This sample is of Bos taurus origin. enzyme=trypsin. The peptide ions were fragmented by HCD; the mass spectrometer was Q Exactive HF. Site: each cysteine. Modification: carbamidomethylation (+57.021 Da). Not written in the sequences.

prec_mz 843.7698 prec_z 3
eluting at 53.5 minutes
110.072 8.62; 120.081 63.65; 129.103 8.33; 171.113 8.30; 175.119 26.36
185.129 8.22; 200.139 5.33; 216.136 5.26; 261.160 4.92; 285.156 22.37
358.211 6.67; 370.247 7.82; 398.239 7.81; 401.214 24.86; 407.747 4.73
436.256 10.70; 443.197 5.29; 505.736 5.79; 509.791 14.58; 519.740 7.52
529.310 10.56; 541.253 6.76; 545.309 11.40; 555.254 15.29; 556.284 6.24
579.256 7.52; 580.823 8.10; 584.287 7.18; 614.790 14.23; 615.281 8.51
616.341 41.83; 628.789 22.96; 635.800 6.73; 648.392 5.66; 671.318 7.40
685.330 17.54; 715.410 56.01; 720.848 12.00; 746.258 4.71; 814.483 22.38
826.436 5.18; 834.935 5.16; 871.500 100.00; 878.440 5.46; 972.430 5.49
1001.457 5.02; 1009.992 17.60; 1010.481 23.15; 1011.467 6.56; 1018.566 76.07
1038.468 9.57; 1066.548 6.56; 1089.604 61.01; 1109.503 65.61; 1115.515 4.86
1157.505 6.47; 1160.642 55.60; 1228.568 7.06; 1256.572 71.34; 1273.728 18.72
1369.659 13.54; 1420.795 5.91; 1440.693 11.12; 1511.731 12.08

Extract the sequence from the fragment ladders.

A precursor at m/z 843.7698 with charge 3+ means a neutral mass of 2528.288 Da.

y ladder (C-terminus first), start = water + proton (19.018):
y1 175.119: +156.101 = R
y3 401.214: +226.095 = a gap that fits E + P (order open)
y4 529.310: +128.096 = K
y5 616.341: +87.031 = S
y6 715.410: +99.069 = V
y7 814.483: +99.073 = V
y8 871.500: +57.017 = G
y9 1018.566: +147.066 = F
y10 1089.604: +71.038 = A
y11 1160.642: +71.038 = A
y12 1273.728: +113.086 = L/I
y13 1420.795: +147.067 = F
End of the y ladder to MH+: 1108.50 = a stretch of undetermined residues

Stepping through the b ions from the N-terminus, beginning from a proton (1.007):
b2 171.113: +170.106 = a gap that fits A + V, or G + L/I (order open)
b3 285.156: +114.043 = N
b4 398.239: +113.083 = L/I
b? 878.440: +480.201 = a stretch of undetermined residues
b? 1038.468: +160.028 = C(+57.02)
b? 1109.503: +71.035 = A
b? 1256.572: +147.069 = F
b? 1369.659: +113.087 = L/I
b? 1440.693: +71.034 = A
b? 1511.731: +71.038 = A

That gives [170.106 Da]NL[480.201 Da]CAFLAAFGVVSK[226.095 Da]R; these steps do not settle the rest. I and L are not distinguished.

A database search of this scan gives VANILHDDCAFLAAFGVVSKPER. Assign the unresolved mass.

170.106: VA, 170.106 by calculation
480.201: LHDD, 480.197 by calculation
226.095: PE, 226.095 by calculation
The whole peptide comes to 2528.285 Da, against 2528.288 measured.

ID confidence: very strong
Ions assigned: 110.07: imm H, 120.08: imm F, 171.11: b2, 175.12: y1, 185.13: int LA, 216.14: int SK, 261.16: int FL, 285.16: b3, 358.21: y6^2, 370.25: a4, 398.24: b4, 401.21: y3, 407.75: y7^2, 436.26: y8^2, 509.79: y9^2, 519.74: b9^2, 529.31: y4, 545.31: y10^2, 555.25: b10^2, 580.82: y11^2, 616.34: y5, 628.79: b11^2, 685.33: b12^2, 715.41: y6, 720.85: b13^2, 814.48: y7, 826.44: y15^2, 871.50: y8, 878.44: b8, 1009.99: y18^2, 1018.57: y9, 1038.47: b9, 1089.60: y10, 1109.50: b10, 1160.64: y11, 1256.57: b11, 1273.73: y12, 1369.66: b12, 1420.80: y13, 1440.69: b13, 1511.73: b14